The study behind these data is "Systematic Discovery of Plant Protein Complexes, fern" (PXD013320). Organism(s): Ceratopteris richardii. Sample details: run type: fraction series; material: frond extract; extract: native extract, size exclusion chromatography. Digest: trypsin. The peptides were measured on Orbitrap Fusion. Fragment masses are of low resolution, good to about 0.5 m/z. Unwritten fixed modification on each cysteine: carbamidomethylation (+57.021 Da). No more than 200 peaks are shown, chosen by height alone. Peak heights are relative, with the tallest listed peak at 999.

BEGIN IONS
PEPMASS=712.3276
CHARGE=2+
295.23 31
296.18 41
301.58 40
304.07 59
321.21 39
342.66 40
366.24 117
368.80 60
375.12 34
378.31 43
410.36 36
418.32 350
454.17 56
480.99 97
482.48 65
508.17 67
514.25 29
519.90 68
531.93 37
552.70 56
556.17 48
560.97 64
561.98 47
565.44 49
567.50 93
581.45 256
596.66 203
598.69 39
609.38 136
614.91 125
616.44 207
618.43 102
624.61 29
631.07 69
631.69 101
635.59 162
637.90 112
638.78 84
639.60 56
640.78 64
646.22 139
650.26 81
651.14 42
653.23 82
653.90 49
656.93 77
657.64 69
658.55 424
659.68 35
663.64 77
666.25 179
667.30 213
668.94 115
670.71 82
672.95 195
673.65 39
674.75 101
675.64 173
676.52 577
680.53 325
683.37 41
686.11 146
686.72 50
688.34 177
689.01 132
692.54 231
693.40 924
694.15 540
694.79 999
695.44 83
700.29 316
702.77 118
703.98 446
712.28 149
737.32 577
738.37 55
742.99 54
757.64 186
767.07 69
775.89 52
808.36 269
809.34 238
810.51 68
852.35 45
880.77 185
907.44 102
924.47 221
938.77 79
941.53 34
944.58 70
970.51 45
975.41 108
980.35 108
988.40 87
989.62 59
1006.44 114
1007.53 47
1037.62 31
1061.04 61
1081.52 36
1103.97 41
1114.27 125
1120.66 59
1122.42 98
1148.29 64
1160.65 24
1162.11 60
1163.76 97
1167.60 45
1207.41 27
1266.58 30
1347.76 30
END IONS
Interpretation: LSTDAQAATM(+15.99)GGER
Confidence: 99%
Calculated mass: 1422.6409 Da
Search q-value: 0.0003
Source protein: ADP/ATP translocase (KP509_13G071900, A0A8T2TEG9)
Protein positions: 205-218
Neutral mass: 1422.641 Da
Interpreted peaks: y2 (304.07), y4 (418.32), b6 (616.44), y6 (666.25), y7 (737.32), y7 iso1 (738.37), y8 (808.36), b10-H2O (988.40), b10 (1006.44), y11 (1122.42)